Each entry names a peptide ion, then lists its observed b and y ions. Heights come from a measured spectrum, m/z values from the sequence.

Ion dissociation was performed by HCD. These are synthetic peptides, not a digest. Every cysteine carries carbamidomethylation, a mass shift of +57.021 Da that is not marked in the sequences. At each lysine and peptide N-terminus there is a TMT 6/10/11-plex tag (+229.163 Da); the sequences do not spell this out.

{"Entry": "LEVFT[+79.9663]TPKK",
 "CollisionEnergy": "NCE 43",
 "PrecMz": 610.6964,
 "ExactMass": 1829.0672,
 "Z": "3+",
 "mass": [343.254, 376.276, 415.797, 466.321, 472.297, 571.365, 718.434, 733.534, 830.586, 931.634],
 "rel_int": [61, 81, 33, 21, 100, 47, 15, 4, 22, 4],
 "label": ["b1", "y1", "y3++", "y4++", "b2", "b3", "b4", "y2", "y3", "y4"]}

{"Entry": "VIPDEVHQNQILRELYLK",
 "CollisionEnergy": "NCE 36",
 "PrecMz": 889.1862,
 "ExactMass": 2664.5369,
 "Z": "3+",
 "mass": [329.239, 376.276, 442.323, 489.360, 574.319, 652.423, 654.402, 695.370, 765.507, 783.445, 823.993, 882.513, 892.523, 894.550, 942.057, 1006.578, 1112.618, 1145.641, 1169.160],
 "rel_int": [72, 50, 56, 11, 6, 6, 17, 6, 6, 11, 6, 11, 11, 11, 11, 28, 100, 6, 28],
 "label": ["b1", "y1", "b2", "y2", "b8++", "y3", "b4", "b10++", "y4", "b5", "y11++", "b6", "y12++", "y5", "y13++", "y14++", "y16++", "b17++", "y17++"]}

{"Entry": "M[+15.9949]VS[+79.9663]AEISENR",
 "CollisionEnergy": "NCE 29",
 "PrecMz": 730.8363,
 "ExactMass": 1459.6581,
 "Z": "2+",
 "mass": [175.119, 289.162, 377.206, 418.204, 476.274, 505.237, 618.321, 747.363, 818.400, 843.352, 956.436],
 "rel_int": [38, 100, 37, 5, 19, 40, 55, 20, 51, 14, 11],
 "label": ["y1", "y2", "b1", "y3", "b2", "y4", "y5", "y6", "y7", "b5", "b6"]}

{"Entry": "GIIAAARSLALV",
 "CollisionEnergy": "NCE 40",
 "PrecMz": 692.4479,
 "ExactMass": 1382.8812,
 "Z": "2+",
 "mass": [118.086, 231.170, 287.192, 302.207, 400.276, 441.790, 485.306, 513.360, 541.848, 577.366, 584.397, 633.908, 655.434, 658.425, 726.471, 729.462, 800.499, 871.536, 882.572, 969.604, 984.620, 1082.688, 1097.704, 1153.725],
 "rel_int": [5, 27, 93, 2, 100, 71, 25, 63, 28, 91, 84, 59, 97, 9, 51, 12, 21, 56, 3, 3, 64, 8, 18, 6],
 "label": ["y1", "y2", "b1", "y3", "b2", "b7++", "b8++", "b3", "b9++", "b10++", "b4", "b11++", "b5", "y6", "b6", "y7", "y8", "y9", "b7", "b8", "y10", "b9", "y11", "b10"]}

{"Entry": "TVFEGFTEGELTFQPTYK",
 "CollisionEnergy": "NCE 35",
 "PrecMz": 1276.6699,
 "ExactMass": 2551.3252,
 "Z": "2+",
 "mass": [331.218, 376.276, 430.286, 539.339, 577.355, 640.387, 706.397, 737.440, 763.419, 771.406, 865.498, 910.487, 1011.535, 1012.567, 1113.614, 1140.578, 1197.599, 1226.698, 1326.641, 1355.741, 1412.762, 1439.726, 1540.773, 1541.805, 1642.853, 1687.842, 1789.921, 1815.900, 1846.943],
 "rel_int": [25, 32, 31, 21, 21, 5, 31, 100, 17, 1, 13, 20, 12, 19, 14, 17, 8, 9, 22, 2, 11, 10, 7, 10, 4, 4, 1, 8, 4],
 "label": ["b1", "y1", "b2", "y2", "b3", "y3", "b4", "y4", "b5", "y11++", "y5", "b6", "b7", "y6", "y7", "b8", "b9", "y8", "b10", "y9", "y10", "b11", "b12", "y11", "y12", "b13", "y13", "b14", "y14"]}

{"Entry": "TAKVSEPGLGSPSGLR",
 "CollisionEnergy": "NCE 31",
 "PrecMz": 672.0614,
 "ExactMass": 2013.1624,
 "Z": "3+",
 "mass": [175.119, 331.218, 345.224, 380.260, 402.255, 429.794, 470.764, 473.310, 529.309, 537.832, 586.358, 614.869, 616.341, 671.411, 673.363, 699.922, 743.438, 786.447, 806.965, 835.480, 842.483, 843.468, 858.581, 863.991, 920.533, 940.521, 945.613, 1069.564, 1074.656, 1156.596, 1255.664],
 "rel_int": [13, 4, 1, 7, 2, 13, 12, 13, 7, 100, 6, 12, 3, 49, 15, 9, 22, 4, 3, 5, 10, 8, 1, 10, 14, 61, 1, 5, 10, 9, 4],
 "label": ["y1", "b1", "y3", "b3++", "b2", "b4++", "y10++", "b5++", "y5", "b6++", "b7++", "b8++", "y6", "b9++", "y7", "b10++", "b11++", "y8", "y14++", "b13++", "y15++", "y9", "b4", "b14++", "b15++", "y10", "b5", "y11", "b6", "y12", "y13"]}

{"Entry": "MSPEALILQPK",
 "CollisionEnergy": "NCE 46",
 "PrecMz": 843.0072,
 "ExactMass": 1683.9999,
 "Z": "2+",
 "mass": [361.211, 376.276, 448.243, 473.328, 545.295, 601.387, 674.338, 714.471, 745.375, 827.555, 858.459, 971.543, 1084.627],
 "rel_int": [77, 38, 67, 100, 2, 3, 76, 4, 87, 1, 47, 12, 2],
 "label": ["b1", "y1", "b2", "y2", "b3", "y3", "b4", "y4", "b5", "y5", "b6", "b7", "b8"]}

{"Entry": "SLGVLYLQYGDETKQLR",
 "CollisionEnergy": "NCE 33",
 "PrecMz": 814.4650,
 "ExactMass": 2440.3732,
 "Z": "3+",
 "mass": [175.119, 288.203, 317.202, 387.263, 416.262, 430.286, 437.787, 487.308, 502.309, 559.822, 586.376, 588.333, 669.864, 699.460, 733.894, 773.519, 790.436, 862.524, 871.967, 874.567, 928.509, 975.608, 978.044, 1003.610, 1006.554, 1013.567, 1063.096, 1077.596, 1103.666, 1118.637, 1134.138, 1175.658, 1266.729, 1338.721, 1438.778, 1466.780, 1579.864],
 "rel_int": [36, 6, 27, 3, 6, 17, 27, 18, 100, 6, 41, 9, 19, 61, 11, 1, 14, 41, 10, 4, 10, 13, 2, 5, 11, 2, 7, 5, 9, 2, 9, 13, 1, 9, 4, 3, 1],
 "label": ["y1", "y2", "b1", "y4++", "y3", "b2", "y5++", "b3", "y6++", "y7++", "b4", "y8++", "y9++", "b5", "y10++", "y4", "y11++", "b6", "y12++", "y5", "y13++", "b7", "y14++", "y6", "y15++", "b14++", "y16++", "b15++", "b8", "y7", "b16++", "y8", "b9", "y9", "b11", "y10", "y11"]}

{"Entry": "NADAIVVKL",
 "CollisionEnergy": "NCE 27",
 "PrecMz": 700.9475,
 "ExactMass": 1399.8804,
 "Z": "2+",
 "mass": [344.213, 415.250, 489.360, 530.277, 588.428, 601.314, 635.400, 687.497, 714.398, 800.581, 813.467, 871.618, 912.535, 986.645, 1057.682],
 "rel_int": [23, 22, 28, 91, 29, 20, 100, 29, 31, 12, 21, 60, 19, 13, 7],
 "label": ["b1", "b2", "y2", "b3", "y3", "b4", "b8++", "y4", "b5", "y5", "b6", "y6", "b7", "y7", "y8"]}

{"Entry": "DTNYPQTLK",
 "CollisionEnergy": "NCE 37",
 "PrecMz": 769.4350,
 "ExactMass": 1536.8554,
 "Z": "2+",
 "mass": [345.197, 376.276, 408.263, 446.245, 489.360, 560.288, 590.407, 718.466, 723.351, 815.519, 820.404, 948.462, 978.582, 1049.510, 1092.625, 1162.594, 1193.673],
 "rel_int": [36, 51, 3, 20, 22, 77, 28, 10, 64, 100, 5, 14, 14, 11, 6, 7, 9],
 "label": ["b1", "y1", "y5++", "b2", "y2", "b3", "y3", "y4", "b4", "y5", "b5", "b6", "y6", "b7", "y7", "b8", "y8"]}

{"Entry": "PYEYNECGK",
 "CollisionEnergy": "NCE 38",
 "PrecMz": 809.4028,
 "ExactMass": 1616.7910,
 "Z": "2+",
 "mass": [327.223, 376.276, 433.297, 490.286, 593.328, 619.329, 722.370, 782.392, 836.413, 896.435, 999.477, 1025.478, 1128.519, 1185.508, 1242.530, 1291.583],
 "rel_int": [6, 31, 51, 50, 71, 100, 31, 34, 51, 31, 49, 25, 21, 11, 5, 12],
 "label": ["b1", "y1", "y2", "b2", "y3", "b3", "y4", "b4", "y5", "b5", "y6", "b6", "y7", "b7", "b8", "y8"]}

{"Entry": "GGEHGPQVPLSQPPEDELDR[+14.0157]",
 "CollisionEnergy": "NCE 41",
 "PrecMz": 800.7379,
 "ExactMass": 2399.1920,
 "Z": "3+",
 "mass": [189.135, 287.192, 304.162, 305.661, 334.172, 344.213, 382.698, 417.246, 444.209, 446.727, 473.256, 492.735, 496.262, 546.288, 610.315, 661.315, 667.336, 764.389, 790.358, 887.411, 892.447, 984.463, 991.516, 1199.554, 1312.638, 1409.691],
 "rel_int": [65, 4, 5, 50, 78, 7, 30, 10, 9, 100, 79, 9, 20, 37, 59, 15, 63, 3, 8, 20, 24, 32, 8, 8, 1, 10],
 "label": ["y1", "b1", "y2", "b4++", "b5++", "b2", "b6++", "y3", "y7++", "b7++", "b3", "y8++", "b8++", "y4", "b4", "y5", "b5", "b6", "y6", "y7", "b7", "y8", "b8", "y10", "y11", "y12"]}

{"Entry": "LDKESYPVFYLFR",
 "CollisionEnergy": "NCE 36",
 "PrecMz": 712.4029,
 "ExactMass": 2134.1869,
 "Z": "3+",
 "mass": [175.119, 322.187, 408.273, 458.281, 472.794, 516.310, 597.842, 646.369, 695.903, 745.403, 769.437, 839.464, 850.969, 896.977, 941.524, 981.045],
 "rel_int": [65, 15, 14, 38, 40, 61, 73, 30, 88, 21, 100, 57, 51, 25, 60, 28],
 "label": ["y1", "y2", "b3++", "b2", "b4++", "b5++", "b6++", "b7++", "b8++", "y5", "b9++", "y11++", "b10++", "y12++", "y7", "b12++"]}

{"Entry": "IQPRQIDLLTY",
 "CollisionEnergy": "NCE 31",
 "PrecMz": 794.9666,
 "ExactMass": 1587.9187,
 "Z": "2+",
 "mass": [182.081, 283.129, 343.254, 396.213, 426.766, 471.313, 483.308, 540.822, 597.364, 653.906, 704.430, 724.467, 965.609, 1080.636, 1118.620, 1193.720, 1246.679, 1306.804, 1407.852],
 "rel_int": [8, 16, 11, 1, 3, 15, 3, 100, 33, 59, 50, 1, 1, 10, 11, 9, 9, 10, 2],
 "label": ["y1", "y2", "b1", "y3", "b5++", "b2", "b6++", "b7++", "b8++", "b9++", "b10++", "b4", "b6", "b7", "y9", "b8", "y10", "b9", "b10"]}